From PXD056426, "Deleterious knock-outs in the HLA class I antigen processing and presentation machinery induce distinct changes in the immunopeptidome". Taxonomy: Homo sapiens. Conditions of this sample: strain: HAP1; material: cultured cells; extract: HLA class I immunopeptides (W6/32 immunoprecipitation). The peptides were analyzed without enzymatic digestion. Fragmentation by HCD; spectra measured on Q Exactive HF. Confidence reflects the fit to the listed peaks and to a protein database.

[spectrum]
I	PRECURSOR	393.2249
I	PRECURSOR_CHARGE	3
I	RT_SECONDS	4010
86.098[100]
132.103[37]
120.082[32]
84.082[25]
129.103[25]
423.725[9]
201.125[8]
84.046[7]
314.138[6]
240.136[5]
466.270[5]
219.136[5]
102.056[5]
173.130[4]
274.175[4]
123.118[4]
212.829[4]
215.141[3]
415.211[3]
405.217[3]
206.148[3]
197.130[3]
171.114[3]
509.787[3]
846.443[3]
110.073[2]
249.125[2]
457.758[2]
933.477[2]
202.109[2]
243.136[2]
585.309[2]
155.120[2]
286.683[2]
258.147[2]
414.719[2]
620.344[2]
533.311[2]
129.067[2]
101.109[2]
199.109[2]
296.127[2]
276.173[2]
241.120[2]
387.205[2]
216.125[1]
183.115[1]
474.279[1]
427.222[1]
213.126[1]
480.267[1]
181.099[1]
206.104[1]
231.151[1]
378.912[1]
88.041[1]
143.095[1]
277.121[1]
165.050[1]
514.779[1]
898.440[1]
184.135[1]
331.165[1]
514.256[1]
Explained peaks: 132.103 y1, 219.136 y2, 258.147 b2, 405.217 b3, 533.311 b4, 846.443 b7, 423.725 b7++, 480.267 b8++, 201.125 y2-H2O, 240.136 b2-H2O, 241.120 b2-NH3, 414.719 b7-H2O++, 415.211 b7-NH3++, 514.779 b9-H2O++, 101.109 a1, 171.114 int. PT-CO, 181.099 int. PT-H2O, 199.109 int. PT, 249.125 int. EF-CO, 276.173 int. FK, 277.121 int. EF, 296.127 int. PTD-H2O, 314.138 int. PTD, 427.222 int. PTDI, 474.279 int. FKPT, 514.256 int. PTDIS, 84.046 immonium E-H2O, 84.082 immonium K-NH3, 86.098 immonium L/I, 88.041 immonium D, 102.056 immonium E, 120.082 immonium F
Leading candidate: KEFKPTDISL
ID confidence: confident
Elemental formula: C54H88N12O17
Error: +11.7 ppm
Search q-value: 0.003
Protein: Dedicator of cytokinesis protein 1 (DOCK1, Q14185)
Protein positions: 1712-1721
Precursor neutral mass: 1176.653 Da